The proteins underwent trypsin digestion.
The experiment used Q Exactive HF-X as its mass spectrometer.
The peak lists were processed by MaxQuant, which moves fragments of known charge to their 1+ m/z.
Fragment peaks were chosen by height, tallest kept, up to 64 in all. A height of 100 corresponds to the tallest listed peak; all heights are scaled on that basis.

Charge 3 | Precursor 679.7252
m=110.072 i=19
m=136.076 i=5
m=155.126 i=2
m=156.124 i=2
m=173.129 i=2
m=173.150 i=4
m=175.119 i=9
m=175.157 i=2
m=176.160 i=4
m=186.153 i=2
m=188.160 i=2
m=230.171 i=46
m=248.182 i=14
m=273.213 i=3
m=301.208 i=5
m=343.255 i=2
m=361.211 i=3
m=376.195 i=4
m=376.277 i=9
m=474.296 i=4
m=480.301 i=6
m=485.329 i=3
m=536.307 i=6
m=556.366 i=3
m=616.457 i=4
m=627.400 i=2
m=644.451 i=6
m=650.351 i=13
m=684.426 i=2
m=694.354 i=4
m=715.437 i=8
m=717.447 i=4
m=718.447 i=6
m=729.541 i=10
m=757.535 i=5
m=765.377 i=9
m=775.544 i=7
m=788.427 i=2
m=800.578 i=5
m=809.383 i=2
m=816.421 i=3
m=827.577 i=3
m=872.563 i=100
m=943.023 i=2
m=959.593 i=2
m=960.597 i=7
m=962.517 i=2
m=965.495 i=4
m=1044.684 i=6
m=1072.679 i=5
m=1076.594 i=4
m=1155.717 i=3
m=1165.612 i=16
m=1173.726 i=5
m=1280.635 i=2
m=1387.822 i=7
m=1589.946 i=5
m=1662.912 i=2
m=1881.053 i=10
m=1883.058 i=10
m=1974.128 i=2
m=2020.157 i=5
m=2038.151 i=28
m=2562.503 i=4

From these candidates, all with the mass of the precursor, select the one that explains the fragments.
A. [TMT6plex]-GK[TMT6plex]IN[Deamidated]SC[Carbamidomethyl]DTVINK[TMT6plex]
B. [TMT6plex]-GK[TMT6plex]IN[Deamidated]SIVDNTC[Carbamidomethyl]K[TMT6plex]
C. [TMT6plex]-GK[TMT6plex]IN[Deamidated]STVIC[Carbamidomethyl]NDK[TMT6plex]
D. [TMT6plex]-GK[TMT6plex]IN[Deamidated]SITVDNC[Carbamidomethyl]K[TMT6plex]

D
Number of matched b and y ions: 8 for A, 12 for B, 9 for C and 15 for D.

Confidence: confident
Fragment annotation: 872.563 -> b4 | 230.171 -> cleaved tag | 1165.612 -> y8 | 650.351 -> y3 | 729.541 -> a3 | 376.277 -> y1 | 765.377 -> y4 | 1387.822 -> b9 | 480.301 -> b5++ | 536.307 -> y2 | 644.451 -> b2 | 1044.684 -> a6 | 1173.726 -> b7 | 757.535 -> b3 | 1072.679 -> b6 | 965.495 -> y6 | 616.457 -> a2 | 1155.717 -> b7-H2O | 1280.635 -> y9 | 959.593 -> b5